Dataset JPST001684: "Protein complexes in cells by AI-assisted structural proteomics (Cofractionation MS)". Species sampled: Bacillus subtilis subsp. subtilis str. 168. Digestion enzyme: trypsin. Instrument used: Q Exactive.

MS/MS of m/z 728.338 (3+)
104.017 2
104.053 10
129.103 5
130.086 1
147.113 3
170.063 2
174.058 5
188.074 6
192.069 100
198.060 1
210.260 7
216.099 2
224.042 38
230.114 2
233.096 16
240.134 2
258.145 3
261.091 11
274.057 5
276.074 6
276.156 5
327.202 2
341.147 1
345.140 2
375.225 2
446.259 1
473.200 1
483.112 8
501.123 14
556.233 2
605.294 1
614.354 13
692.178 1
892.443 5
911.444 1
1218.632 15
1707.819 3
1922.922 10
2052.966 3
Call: METNEQTMPTKYDPAAVEK (99%)
Modified residues: none
Formula: C92H147N23O34S2
Monoisotopic mass: 2181.9922 Da
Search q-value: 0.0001
From protein: Valine--tRNA ligase (valS, Q05873)
Position in protein: 1-19
Species: Bacillus subtilis
Order not shown by the fragments: M1-E2, E5-M8, P9-K11, Y12-D13, P14-A15
Ions assigned:
104.017 2 ?
104.053 10 Imm-M
129.103 5 y_1-H2O
130.086 1 y_1-NH3
147.113 3 y_1
170.063 2 ?
174.058 5 ?
188.074 6 ?
192.069 100 ?
198.060 1 ?
210.260 7 ?
216.099 2 ?
224.042 38 ?
230.114 2 ?
233.096 16 a_2
240.134 2 internal-PAA
258.145 3 y_2-H2O
261.091 11 b_2
274.057 5 ?
276.074 6 ?
276.156 5 y_2
327.202 2 internal-PTK
341.147 1 ?
345.140 2 internal-ETN
375.225 2 y_3
446.259 1 y_4
473.200 1 internal-TNEQ
483.112 8 ?
501.123 14 ?
556.233 2 ?
605.294 1 internal-PTKYD
614.354 13 y_6
692.178 1 ?
892.443 5 y_8
911.444 1 y_16(2+)
1218.632 15 y_11
1707.819 3 y_15
1922.922 10 y_17
2052.966 3 ?